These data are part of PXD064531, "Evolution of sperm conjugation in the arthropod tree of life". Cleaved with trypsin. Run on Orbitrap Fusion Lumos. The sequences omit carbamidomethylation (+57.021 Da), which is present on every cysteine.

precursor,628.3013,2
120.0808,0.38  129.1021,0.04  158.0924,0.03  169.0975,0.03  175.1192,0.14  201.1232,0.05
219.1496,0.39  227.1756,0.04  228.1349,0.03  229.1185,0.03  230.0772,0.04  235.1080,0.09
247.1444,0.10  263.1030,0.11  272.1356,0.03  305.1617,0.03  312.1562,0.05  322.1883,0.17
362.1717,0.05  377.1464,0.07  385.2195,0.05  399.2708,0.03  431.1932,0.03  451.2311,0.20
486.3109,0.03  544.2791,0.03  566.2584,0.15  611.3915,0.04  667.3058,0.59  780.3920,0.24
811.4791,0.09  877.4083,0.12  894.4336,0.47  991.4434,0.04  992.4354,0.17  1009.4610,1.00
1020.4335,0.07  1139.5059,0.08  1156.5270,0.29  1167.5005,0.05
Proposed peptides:
1) VFDNLTDEFR | 99%
Formula: C56H82N14O19 | Theoretical neutral mass: 1254.5881 Da | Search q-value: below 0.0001 | From protein: Uncharacterized protein (g.27274, A0A1B6FCZ9) | Neutral mass: 1254.588 Da
Identified fragments:
120.0808,0.38(F immonium)  129.1021,0.04(?)  158.0924,0.03(y1-NH3)  169.0975,0.03(?)  175.1192,0.14(y1)  201.1232,0.05(?)
219.1496,0.39(a2)  227.1756,0.04(?)  228.1349,0.03(int(NL))  229.1185,0.03(?)  230.0772,0.04(int(DN))  235.1080,0.09(int(FD-CO))
247.1444,0.10(b2)  263.1030,0.11(int(FD))  272.1356,0.03(?)  305.1617,0.03(y2-NH3)  312.1562,0.05(?)  322.1883,0.17(y2)
362.1717,0.05(b3)  377.1464,0.07(int(FDN))  385.2195,0.05(?)  399.2708,0.03(?)  431.1932,0.03(?)  451.2311,0.20(y3)
486.3109,0.03(?)  544.2791,0.03(?)  566.2584,0.15(y4)  611.3915,0.04(?)  667.3058,0.59(y5)  780.3920,0.24(y6)
811.4791,0.09(?)  877.4083,0.12(y7-NH3)  894.4336,0.47(y7)  991.4434,0.04(y8-H2O)  992.4354,0.17(y8-NH3)  1009.4610,1.00(y8)
1020.4335,0.07(?)  1139.5059,0.08(y9-NH3)  1156.5270,0.29(y9)  1167.5005,0.05(?)